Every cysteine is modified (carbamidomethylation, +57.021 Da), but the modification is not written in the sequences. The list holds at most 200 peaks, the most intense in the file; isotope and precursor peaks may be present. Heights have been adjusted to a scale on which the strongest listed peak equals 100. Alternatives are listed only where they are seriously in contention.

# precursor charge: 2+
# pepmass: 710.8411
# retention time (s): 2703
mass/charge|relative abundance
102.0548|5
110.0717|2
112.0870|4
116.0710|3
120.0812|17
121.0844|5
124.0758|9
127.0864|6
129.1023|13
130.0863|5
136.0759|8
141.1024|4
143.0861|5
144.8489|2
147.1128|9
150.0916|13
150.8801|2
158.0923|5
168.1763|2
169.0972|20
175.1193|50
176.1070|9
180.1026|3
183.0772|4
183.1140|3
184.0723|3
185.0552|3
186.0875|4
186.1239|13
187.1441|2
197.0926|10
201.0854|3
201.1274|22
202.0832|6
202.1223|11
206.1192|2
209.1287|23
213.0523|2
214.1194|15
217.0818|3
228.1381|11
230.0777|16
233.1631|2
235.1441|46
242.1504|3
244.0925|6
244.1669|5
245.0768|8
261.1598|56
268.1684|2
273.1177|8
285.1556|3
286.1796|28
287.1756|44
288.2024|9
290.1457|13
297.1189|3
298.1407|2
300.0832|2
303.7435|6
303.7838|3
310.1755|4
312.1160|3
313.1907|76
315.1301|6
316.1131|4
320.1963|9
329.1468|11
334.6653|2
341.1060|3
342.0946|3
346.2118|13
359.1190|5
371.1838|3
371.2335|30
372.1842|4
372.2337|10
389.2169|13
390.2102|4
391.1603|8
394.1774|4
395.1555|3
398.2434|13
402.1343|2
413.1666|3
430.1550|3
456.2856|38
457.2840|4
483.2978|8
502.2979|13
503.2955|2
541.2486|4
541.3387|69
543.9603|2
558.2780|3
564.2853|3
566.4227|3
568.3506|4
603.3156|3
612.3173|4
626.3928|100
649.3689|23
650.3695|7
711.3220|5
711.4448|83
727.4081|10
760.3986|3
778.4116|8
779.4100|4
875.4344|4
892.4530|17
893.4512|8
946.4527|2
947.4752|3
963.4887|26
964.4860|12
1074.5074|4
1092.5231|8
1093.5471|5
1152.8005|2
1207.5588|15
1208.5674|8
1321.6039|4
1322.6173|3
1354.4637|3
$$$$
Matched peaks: y1 +R at 175.1193; y2 +D at 290.1457; y3 +V at 389.2169; y4 +L at 502.2979; y5 +F at 649.3689; y6 +E at 778.4116; y7 +N at 892.4530; y8 +A at 963.4887; y9 +E at 1092.5231; y10 +D at 1207.5588; y11 +N at 1321.6039; b2 +VN at 214.1194; b3 +D at 329.1468; y1-17 at 158.0923; y2-17 at 273.1177; y3-17 at 372.1842; y6-18 at 760.3986; y7-17 at 875.4344; y8-17 at 946.4527; b2-17 at 197.0926; b3-17 at 312.1160; a2 at 186.1239; int EAN-18 at 297.1189; int EAN at 315.1301; int DEA at 316.1131; int NDE at 359.1190; int NEF at 391.1603; int NDEA at 430.1550; imm. E at 102.0548; imm. R-17 at 112.0870; imm. F at 120.0812; y5 M+1 at 650.3695; y6 M+1 at 779.4100; y7 M+1 at 893.4512; y8 M+1 at 964.4860; y10 M+1 at 1208.5674; y11 M+1 at 1322.6173
Best candidate: VNDEANEFLVDR
Est. probability: 99%
Mods: none
Molecular formula: C60H93N17O23
Calculated mass: 1419.6630 Da
Error: +3.3 ppm
Matched intensity: 27%
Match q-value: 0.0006
Measured neutral mass: 1419.668 Da
Order not fixed by the main ion series: none

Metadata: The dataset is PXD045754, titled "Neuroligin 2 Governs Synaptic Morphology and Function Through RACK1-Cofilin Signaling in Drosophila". The origin of the sample is Drosophila melanogaster. Sample details: extract: affinity pull-down. Digestion protease: trypsin. Instrument = Q Exactive; fragmentation = HCD.